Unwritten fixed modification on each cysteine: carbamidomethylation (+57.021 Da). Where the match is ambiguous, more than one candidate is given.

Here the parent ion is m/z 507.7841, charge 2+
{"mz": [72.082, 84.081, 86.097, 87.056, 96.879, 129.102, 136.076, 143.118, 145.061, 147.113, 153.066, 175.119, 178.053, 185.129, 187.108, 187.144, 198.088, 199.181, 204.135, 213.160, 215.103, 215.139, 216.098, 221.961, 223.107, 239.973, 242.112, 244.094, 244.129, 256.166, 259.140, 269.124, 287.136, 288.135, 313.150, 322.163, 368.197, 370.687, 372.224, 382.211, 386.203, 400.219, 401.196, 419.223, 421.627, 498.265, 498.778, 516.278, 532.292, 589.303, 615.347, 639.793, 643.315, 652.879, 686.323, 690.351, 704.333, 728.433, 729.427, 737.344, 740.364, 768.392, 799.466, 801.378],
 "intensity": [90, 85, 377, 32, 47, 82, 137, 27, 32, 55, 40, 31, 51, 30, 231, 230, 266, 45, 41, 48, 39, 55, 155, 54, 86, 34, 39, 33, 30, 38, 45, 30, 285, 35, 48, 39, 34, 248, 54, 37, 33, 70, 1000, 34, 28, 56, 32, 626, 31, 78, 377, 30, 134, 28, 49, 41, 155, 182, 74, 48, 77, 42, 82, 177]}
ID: GSAAIVPSQGK - 99%
PTMs: none | Precursor error: +3.0 ppm | Species: Saccharomyces cerevisiae | Stretches of unproven order: G1-S2, S8-Q9
Peak annotations:
imm V 72.082
imm K-NH3 84.081
imm L/I 86.097
y1-H2O 129.102
b2 145.061
y1 147.113
internal AI 185.129
y2-NH3 187.108
b3-H2O 198.088
y2 204.135
internal IV 213.160
b3 216.098
internal AAI 256.166
a4 259.140
b4-H2O 269.124
b4 287.136
internal PSQ 313.150
a5 372.224
b5-H2O 382.211
b5 400.219
y4 419.223
y5-H2O 498.265
precursor-H2O++ 498.778
y5 516.278
y6 615.347
y7 728.433
y8 799.466

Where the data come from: The sample was prepared from Saccharomyces cerevisiae. Recorded for this sample: treatment: anti-FLAG pull-down (bait Xrn1-FLAG); extract: SDS-PAGE in-gel tryptic digest. The protease used was trypsin. Spectra were acquired by HCD fragmentation; the instrument was Q Exactive.